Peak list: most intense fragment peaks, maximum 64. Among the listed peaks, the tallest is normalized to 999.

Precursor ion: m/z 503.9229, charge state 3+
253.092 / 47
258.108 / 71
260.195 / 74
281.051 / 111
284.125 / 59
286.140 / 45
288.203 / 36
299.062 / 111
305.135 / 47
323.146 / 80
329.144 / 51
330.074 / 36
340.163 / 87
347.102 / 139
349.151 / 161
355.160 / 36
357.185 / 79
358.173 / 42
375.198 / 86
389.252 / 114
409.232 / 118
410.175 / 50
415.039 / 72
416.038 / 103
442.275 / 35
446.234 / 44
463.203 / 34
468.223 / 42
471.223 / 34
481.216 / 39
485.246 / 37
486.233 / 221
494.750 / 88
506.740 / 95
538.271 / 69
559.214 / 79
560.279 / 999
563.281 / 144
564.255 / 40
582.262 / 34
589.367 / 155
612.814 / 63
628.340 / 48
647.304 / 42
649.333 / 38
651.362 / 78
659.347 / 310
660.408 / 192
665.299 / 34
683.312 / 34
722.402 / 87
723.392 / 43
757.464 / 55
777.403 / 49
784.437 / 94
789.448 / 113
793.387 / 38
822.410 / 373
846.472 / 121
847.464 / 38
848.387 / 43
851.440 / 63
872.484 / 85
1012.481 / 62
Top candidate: ADVVIADDHDIQAK [0.90]
Modifications: none
Theoretical neutral mass: 1508.7471 Da
Mass error: -0.1 ppm
Protein match: Uncharacterized protein (MXAN_6932, Q1CX27)
Position in protein: 606-619
Measured neutral mass: 1508.747 Da
Peak labels:
286.14  b3
471.22  y8++
506.74  y9++
563.28  y10++
612.81  y11++
1012.48  y9

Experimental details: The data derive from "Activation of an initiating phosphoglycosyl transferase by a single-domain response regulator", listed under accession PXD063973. The specimen is from Myxococcus xanthus DK 1622. Recorded for this sample: strain: DK1622 background; material: cells. Enzyme: trypsin. MS2 spectra: HCD, acquired on Orbitrap Exploris 480.